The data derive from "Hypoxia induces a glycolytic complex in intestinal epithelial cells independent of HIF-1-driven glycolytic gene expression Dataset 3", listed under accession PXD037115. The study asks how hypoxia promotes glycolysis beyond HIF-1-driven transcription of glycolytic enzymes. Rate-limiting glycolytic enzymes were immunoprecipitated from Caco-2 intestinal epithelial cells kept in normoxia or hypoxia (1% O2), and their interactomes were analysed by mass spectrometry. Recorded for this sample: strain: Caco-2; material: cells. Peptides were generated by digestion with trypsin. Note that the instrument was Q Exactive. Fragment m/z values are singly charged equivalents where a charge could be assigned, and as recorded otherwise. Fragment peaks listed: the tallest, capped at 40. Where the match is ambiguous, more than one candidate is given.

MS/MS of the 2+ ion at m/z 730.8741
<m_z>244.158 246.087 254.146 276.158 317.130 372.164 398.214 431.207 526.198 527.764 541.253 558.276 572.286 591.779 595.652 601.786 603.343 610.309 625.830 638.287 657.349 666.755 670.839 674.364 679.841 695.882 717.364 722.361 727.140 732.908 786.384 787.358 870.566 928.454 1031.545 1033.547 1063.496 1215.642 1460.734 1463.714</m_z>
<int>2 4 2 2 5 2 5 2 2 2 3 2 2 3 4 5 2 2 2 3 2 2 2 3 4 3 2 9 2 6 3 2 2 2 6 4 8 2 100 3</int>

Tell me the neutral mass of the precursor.
Applying (m/z − 1.00728) × 2 yields 1459.734 Da.

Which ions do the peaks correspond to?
[(722.361, "precursor-NH3++"), (1031.545, "y8"), (317.130, "b3"), (541.253, "b5-NH3"), (558.276, "b5"), (276.158, "y2"), (928.454, "b8")]

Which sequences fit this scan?
NMAIQQELEKEK [high]

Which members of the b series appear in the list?
b3, b5 and b8.

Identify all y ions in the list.
y2 and y8.

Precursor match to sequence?
Against the calculated m/z of 730.8743, the error is -0.3 ppm.

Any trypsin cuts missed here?
The count is 1, after K10.